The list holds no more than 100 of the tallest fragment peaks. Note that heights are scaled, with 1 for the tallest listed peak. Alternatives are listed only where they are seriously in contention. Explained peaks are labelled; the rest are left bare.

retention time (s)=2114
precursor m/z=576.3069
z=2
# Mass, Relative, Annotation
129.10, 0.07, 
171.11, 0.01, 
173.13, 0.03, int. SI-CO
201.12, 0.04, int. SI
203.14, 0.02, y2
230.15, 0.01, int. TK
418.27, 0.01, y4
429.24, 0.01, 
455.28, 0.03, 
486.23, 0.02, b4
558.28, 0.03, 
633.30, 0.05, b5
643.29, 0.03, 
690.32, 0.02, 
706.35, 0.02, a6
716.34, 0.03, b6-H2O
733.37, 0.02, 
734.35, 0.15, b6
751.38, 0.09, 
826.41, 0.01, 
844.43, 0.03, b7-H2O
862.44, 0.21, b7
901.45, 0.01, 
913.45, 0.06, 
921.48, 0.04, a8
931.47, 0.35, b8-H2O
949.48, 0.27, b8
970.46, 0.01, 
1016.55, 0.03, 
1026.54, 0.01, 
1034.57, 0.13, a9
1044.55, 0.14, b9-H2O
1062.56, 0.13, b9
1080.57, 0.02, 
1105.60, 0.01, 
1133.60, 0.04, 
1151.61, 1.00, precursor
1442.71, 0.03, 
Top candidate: REAEFTKSIA (0.99)
Modified residues: none
Theoretical neutral mass: 1150.5982 Da
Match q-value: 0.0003
Taxon: Homo sapiens
Neutral mass: 1150.599 Da
Order not fixed by the main ion series: R1-E4

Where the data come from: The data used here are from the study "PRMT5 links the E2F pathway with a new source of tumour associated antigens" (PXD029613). The sample originates from Homo sapiens. Sample details: strain: HCT116; material: colon cancer cells. No protease was added before measurement. Run on Orbitrap Fusion Lumos.